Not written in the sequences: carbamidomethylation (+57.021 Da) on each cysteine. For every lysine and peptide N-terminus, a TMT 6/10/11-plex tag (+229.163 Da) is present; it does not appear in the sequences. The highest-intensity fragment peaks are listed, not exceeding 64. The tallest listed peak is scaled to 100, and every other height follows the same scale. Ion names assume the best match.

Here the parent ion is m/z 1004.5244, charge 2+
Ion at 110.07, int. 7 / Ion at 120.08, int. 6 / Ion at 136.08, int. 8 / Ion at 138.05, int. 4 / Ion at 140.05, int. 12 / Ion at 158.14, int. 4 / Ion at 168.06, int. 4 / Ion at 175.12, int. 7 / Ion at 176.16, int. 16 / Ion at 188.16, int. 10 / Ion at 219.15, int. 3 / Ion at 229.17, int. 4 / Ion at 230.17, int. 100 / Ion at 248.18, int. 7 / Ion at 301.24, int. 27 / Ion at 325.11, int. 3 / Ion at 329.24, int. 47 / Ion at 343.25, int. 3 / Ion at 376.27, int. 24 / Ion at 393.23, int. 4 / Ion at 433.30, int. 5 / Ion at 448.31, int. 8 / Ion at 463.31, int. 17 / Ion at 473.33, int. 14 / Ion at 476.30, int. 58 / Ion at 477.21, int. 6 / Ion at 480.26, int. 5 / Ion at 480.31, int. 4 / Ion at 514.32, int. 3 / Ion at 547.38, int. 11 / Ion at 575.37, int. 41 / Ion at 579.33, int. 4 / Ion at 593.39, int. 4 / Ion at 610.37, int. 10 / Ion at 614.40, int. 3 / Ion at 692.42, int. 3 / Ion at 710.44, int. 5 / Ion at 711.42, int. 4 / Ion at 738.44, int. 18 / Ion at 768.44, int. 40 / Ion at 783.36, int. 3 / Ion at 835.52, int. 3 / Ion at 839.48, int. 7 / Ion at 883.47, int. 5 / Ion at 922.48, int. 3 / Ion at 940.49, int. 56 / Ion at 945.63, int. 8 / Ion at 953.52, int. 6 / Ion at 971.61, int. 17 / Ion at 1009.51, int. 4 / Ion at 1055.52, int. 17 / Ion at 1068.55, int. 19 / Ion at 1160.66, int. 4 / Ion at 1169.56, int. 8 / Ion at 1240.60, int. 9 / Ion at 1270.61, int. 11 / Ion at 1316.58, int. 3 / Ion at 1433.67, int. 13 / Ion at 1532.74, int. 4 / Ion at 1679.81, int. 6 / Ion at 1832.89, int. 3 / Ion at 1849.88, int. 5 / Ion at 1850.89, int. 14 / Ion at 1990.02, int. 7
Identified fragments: 376.27 = y1 +K; 463.31 = y2 +S; 610.37 = y3 +F; 711.42 = y4 +T; 768.44 = y5 +G; 883.47 = y6 +D; 940.49 = y7 +G; 1055.52 = y8 +N[Deamidated]; 1169.56 = y9 +N; 1270.61 = y10 +T; 1433.67 = y11 +Y; 1532.74 = y12 +V; 1679.81 = y13 +F; 329.24 = b1 +V; 476.30 = b2 +F; 575.37 = b3 +V; 738.44 = b4 +Y; 839.48 = b5 +T; 953.52 = b6 +N; 1068.55 = b7 +N[Deamidated]; 1240.60 = b9 +GD; 922.48 = y7-18; 301.24 = a1; 448.31 = a2; 547.38 = a3; 710.44 = a4; 120.08 = imm F; 136.08 = imm Y; 230.17 = intact tag
Likeliest peptide: VFVYTNN[Deamidated]GDGTFSK, 0.99
Theoretical neutral mass: 2007.0355 Da
Precursor error: -0.6 ppm
Share of listed intensity explained: 74%
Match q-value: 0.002
From protein: Integrin alpha-2 domain-containing protein (NEMVEDRAFT_v1g238305, A7RHH6)
Location: 361-374
Protein's organism: Nematostella vectensis
Order not shown by the fragments: none

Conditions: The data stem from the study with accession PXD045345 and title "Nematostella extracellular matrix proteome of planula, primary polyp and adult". The origin of the sample is Nematostella vectensis. Conditions of this sample: material: decellularized mesoglea (extracellular matrix). For digestion, trypsin was used. The mass spectrometer was Q Exactive.